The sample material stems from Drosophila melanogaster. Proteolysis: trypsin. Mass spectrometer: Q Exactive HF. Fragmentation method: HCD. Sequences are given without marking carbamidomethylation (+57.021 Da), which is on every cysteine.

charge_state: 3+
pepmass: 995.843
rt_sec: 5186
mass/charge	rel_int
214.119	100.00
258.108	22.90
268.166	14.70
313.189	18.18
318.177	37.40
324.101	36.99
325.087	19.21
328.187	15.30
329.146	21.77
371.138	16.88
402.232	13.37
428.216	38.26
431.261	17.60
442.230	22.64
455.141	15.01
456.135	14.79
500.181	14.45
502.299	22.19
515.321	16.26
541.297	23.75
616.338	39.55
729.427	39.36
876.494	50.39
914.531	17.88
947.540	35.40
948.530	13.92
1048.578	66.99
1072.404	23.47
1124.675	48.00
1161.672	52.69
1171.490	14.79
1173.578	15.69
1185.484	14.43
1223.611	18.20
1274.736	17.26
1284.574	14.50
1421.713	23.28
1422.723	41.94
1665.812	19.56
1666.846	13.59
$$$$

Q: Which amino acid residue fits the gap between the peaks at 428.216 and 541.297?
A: The step is 113.081; leucine or isoleucine (L/I) has residue mass 113.084 and matches it.

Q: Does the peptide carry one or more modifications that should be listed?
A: The answer is no.

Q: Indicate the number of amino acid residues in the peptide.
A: Peptide length = 28 residues.

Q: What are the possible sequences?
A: VNVDIVSFGDHGNNNEILTAFINALNGK, near certain

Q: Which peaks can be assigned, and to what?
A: b2 214.12, y10 1048.58, y11 1161.67, y8 876.49, y6 616.34, y7 729.43, b4 428.22, y3 318.18, y9 947.54, b5 541.30, internal NVDI 442.23, y5 502.30, internal NVD 329.15, b3 313.19, y4 431.26, y12 1274.74, y22 2+ 1173.58, internal VDI 328.19

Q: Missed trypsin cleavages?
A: Missed sites: 0.

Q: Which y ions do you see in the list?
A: y3, y4, y5, y6, y7, y8, y9, y10, y11, y12 and y22.

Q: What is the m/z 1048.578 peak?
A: That's y10 at m/z 1048.578, in other words the last 10 residues (TAFINALNGK), charge 1+.

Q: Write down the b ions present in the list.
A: b2, b3, b4 and b5.